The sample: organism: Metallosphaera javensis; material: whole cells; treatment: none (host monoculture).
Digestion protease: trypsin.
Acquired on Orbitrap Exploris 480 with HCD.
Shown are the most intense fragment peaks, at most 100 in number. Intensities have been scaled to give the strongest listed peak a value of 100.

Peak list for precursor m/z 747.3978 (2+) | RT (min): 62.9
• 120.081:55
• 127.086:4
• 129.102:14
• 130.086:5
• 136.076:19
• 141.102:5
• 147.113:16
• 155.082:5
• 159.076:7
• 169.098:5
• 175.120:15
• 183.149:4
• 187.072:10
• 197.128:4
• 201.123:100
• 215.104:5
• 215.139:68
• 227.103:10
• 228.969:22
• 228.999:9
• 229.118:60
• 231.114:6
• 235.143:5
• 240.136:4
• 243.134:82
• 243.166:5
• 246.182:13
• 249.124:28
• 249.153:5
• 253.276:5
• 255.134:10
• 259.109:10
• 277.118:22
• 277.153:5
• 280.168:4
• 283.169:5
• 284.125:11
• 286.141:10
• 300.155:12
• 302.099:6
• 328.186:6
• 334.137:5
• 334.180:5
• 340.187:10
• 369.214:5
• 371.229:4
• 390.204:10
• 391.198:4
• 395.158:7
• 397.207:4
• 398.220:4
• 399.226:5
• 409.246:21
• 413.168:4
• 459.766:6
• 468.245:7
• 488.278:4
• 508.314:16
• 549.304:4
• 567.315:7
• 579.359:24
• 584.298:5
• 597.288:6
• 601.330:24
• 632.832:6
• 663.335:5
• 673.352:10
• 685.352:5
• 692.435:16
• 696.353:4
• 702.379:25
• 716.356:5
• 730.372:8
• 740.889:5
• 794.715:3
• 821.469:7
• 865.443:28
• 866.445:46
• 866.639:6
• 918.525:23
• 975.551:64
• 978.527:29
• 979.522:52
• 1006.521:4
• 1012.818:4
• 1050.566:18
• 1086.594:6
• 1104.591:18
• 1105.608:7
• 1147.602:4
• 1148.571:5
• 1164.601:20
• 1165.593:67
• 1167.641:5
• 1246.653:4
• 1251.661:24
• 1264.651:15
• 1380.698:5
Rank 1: IEFEGPEIAVYVK 99%
Elemental formula: C71H108N14O21; Theoretical neutral mass: 1492.7813 Da; Mass error: -0.2 ppm; Bonds covered: 12 of 12; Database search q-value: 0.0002; Measured neutral mass: 1492.781 Da
Peak identities: 120.081 [Imm-F] | 129.102 [y1-H2O] | 130.086 [y1-NH3] | 136.076 [Imm-Y] | 147.113 [y1] | 215.139 [a2] | 243.134 [b2] | 246.182 [y2] | 284.125 [EGP internal] | 340.187 [PEI internal] | 390.204 [b3] | 397.207 [GPEI internal] | 409.246 [y3] | 413.168 [EGPE internal] | 459.766 [y8(2+)] | 488.278 [y9(2+)] | 508.314 [y4] | 579.359 [y5] | 673.352 [PEIAVY internal] | 692.435 [y6] | 821.469 [y7] | 918.525 [y8] | 975.551 [y9] | 1086.594 [y10-H2O] | 1104.591 [y10] | 1251.661 [y11] | 1380.698 [y12]